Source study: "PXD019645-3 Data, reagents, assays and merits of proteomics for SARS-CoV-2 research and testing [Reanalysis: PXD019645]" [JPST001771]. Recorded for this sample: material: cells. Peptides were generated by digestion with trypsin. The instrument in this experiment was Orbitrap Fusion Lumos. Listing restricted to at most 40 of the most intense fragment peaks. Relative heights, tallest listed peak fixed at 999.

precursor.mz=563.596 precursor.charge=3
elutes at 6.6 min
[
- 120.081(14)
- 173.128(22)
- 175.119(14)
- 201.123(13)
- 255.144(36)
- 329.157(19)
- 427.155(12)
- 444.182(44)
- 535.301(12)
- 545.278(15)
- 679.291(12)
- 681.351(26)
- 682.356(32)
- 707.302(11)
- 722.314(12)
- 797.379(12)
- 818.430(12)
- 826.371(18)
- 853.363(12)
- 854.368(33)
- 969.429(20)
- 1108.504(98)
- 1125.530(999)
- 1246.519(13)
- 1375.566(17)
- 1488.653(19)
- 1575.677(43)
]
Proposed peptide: LSLENC[+57.0215]HLTEANC[+57.0215]K
Reliability: 90%
Modified residues: carbamidomethylation on C6 and carbamidomethylation on C13
Theoretical neutral mass: 1687.7658 Da
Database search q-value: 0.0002
Observed mass: 1687.766 Da
Explained peaks:
[
- 120.081(14) ?
- 173.128(22) a2
- 175.119(14) ?
- 201.123(13) b2
- 255.144(36) ?
- 329.157(19) ?
- 427.155(12) ?
- 444.182(44) ?
- 535.301(12) ?
- 545.278(15) ?
- 679.291(12) y11-H2O^2
- 681.351(26) ?
- 682.356(32) ?
- 707.302(11) ?
- 722.314(12) y6
- 797.379(12) ?
- 818.430(12) ?
- 826.371(18) ?
- 853.363(12) ?
- 854.368(33) b7
- 969.429(20) ?
- 1108.504(98) ?
- 1125.530(999) ?
- 1246.519(13) y10
- 1375.566(17) y11
- 1488.653(19) y12
- 1575.677(43) y13
]